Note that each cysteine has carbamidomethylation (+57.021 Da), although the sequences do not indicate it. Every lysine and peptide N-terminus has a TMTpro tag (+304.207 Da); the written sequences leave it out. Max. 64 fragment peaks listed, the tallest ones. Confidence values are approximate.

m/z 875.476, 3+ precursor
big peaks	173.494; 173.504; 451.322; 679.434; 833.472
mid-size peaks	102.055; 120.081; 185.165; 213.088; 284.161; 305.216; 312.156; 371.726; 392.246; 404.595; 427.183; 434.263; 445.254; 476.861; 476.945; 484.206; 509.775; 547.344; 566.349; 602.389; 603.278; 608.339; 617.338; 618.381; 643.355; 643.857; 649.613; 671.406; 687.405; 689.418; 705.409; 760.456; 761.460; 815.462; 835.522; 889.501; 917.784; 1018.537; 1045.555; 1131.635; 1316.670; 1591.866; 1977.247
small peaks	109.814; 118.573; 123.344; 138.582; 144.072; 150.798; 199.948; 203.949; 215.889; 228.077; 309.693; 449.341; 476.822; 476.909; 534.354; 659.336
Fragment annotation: 102.06 immonium E; 305.22 cleaved tag; 392.25 b1; 451.32 y1; 566.35 y2; 602.39 b3; 671.41 b4-18; 679.43 y3; 689.42 b4; 760.46 b5; 835.52 y5; 889.50 b6; 1018.54 b7; 1131.64 b8
Possible peptides:
* SPLSAEELTAIEDEGVLDK, 0.99
Modifications: only the fixed ones
Elemental formula: C102[13C]14H192N22[15N]4O41
Backbone bonds with an ion: 11 of 18
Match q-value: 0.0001
Taxon: Mus musculus
Measured neutral mass: 2623.406 Da

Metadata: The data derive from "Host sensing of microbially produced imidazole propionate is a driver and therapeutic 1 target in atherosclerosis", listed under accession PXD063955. The material is from Mus musculus. Proteolysis: trypsin. The instrument was Orbitrap Fusion, and the fragmentation method was HCD.